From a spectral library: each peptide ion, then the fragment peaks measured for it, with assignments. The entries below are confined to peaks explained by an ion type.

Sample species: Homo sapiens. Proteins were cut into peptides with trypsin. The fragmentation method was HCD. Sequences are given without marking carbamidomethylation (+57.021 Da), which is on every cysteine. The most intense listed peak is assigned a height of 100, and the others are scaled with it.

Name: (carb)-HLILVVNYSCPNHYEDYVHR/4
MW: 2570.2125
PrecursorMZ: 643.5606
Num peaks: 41
110.072 17 immonium H
133.043 15 immonium C(cam)
136.076 79 immonium Y
153.077 9 a1
175.119 11 y1
181.072 15 b1
199.180 4 int. LI-CO
214.119 15 int. VN
227.175 4 int. LI
248.070 5 int. SC
250.119 13 int. NY-CO
278.113 7 int. NY
294.156 33 b2
312.179 6 y2
379.245 5 a3
407.240 55 b3
411.248 6 y3
520.325 100 b4
559.756 6 y8^2
574.307 14 y4
619.393 80 b5
656.789 7 y10-NH3^2
665.302 45 y10^2
689.333 6 y5
718.461 19 b6
736.309 5 y11-H2O^2
736.807 7 y11-NH3^2
745.317 32 y11^2
780.314 5 y12-NH3^2
788.833 51 y12^2
818.371 10 y6
832.505 17 b7
861.857 5 y13-NH3^2
870.364 35 y13^2
918.876 14 y14-NH3^2
927.387 42 y14^2
968.410 9 y15-NH3^2
976.925 8 y15^2
981.442 14 y7
1118.499 7 y8
1329.602 12 y10
Certainty: 0.99

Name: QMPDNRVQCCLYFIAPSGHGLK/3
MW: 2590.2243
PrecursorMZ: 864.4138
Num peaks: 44
101.071 6 a1
110.071 8 immonium H
120.081 19 immonium F
133.043 7 immonium C(cam)
136.075 32 immonium Y
147.112 6 y1
232.111 35 a2
242.095 18 b2-H2O
260.106 17 b2
283.143 6 int. YF-CO
311.138 6 int. YF
317.217 9 y3
348.194 9 y7^2
436.194 6 int. PSGHG
454.276 13 y4
476.717 6 b8-NH3^2
511.297 11 y5
549.277 12 int. PSGHGL
556.732 7 b9-NH3^2
598.330 8 y6
636.251 8 b10-H2O^2
636.753 9 b10-NH3^2
677.370 14 y7-H2O
692.795 9 b11-H2O^2
695.381 100 y7
701.802 6 b11^2
710.357 6 int. PDNRVQ
748.407 9 y8-H2O
766.418 74 y8
774.332 9 b12-H2O^2
824.367 8 b7-NH3
847.863 6 b13-H2O^2
858.406 6 parent-H2O^3
879.503 44 y9
952.425 12 b8-NH3
969.455 6 b8
1026.569 38 y10
1060.528 8 y18^2
1061.026 12 y18^2 isotope
1158.063 8 y20-NH3^2
1166.568 48 y20^2
1189.632 20 y11
1272.483 8 b10-NH3
1385.575 11 b11-NH3
Certainty: 0.99

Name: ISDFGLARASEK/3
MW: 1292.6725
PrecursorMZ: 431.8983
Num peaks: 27
102.055 4 immonium E
120.081 47 immonium F
129.102 14 y1-H2O
130.086 11 y1-NH3
147.113 22 y1
173.128 13 a2
175.071 10 int. SD-CO
183.113 2 b2-H2O
201.123 9 b2
203.066 11 int. SD
205.098 4 int. FG
235.107 16 int. DF-CO
258.146 4 y2-H2O
263.104 3 int. DF
276.157 4 y2
363.191 4 y3
407.158 6 int. SDFG
416.237 12 y8^2
489.772 48 y9^2
538.284 5 y10-H2O^2
547.285 33 y10^2
581.797 11 y11-H2O^2
590.801 100 y11^2
661.363 14 y6
774.446 9 y7
831.468 39 y8
978.534 11 y9
Certainty: 0.99

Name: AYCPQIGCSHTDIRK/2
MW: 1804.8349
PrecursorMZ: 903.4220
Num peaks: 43
101.071 4 immonium Q
133.043 71 immonium C(cam)
136.075 9 immonium Y
198.123 5 int. PQ-CO
207.112 20 a2
226.118 31 int. PQ
235.107 19 b2
303.213 10 y2
339.202 15 int. PQI
367.143 6 a3
386.148 21 int. CPQ
395.137 44 b3
416.297 73 y3
499.232 7 int. CPQI
531.324 9 y4
593.801 4 y10^2
620.250 8 b5
632.371 11 y5
648.825 4 y11-H2O^2
649.319 11 y11-NH3^2
657.831 6 y11^2
697.353 7 y12-H2O^2
697.850 8 y12-NH3^2
706.357 82 y12^2
733.332 7 b6
769.427 11 y6
777.367 9 y13-H2O^2
777.862 14 y13-NH3^2
786.372 33 y13^2
856.461 15 y7
894.420 5 parent-H2O^2
894.915 8 parent-NH3^2
1016.490 15 y8
1055.503 5 y9-H2O
1056.494 5 y9-NH3
1073.513 100 y9
1156.458 6 b10-H2O
1186.607 33 y10
1297.628 5 y11-NH3
1314.658 8 y11
1390.541 10 b12
1394.683 6 y12-NH3
1411.706 74 y12
Certainty: 0.99

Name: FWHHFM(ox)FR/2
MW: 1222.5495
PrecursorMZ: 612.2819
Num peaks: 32
110.071 62 immonium H
120.081 18 immonium F
159.091 8 immonium W
175.118 9 y1
247.129 8 int. HH-CO
257.138 3 int. HF-CO
275.125 17 int. HH
285.133 3 int. HF
305.160 5 y2-NH3
306.160 23 a2
322.186 7 y2
324.145 28 int. WH
334.154 8 b2
345.178 14 y5-CH4SO^2
377.178 29 y5^2
405.225 7 y3-CH4SO
413.708 56 y6-CH4SO^2
445.707 77 y6^2
453.202 10 b3-H2O
469.224 8 y3
471.213 54 b3
506.749 3 y7-CH4SO^2
530.235 2 y7-NH3^2
538.746 8 y7^2
552.293 47 y4-CH4SO
580.281 43 parent-CH4SO^2
608.269 6 b4
616.290 43 y4
689.351 100 y5-CH4SO
753.349 74 y5
826.409 49 y6-CH4SO
890.408 30 y6
Certainty: 0.99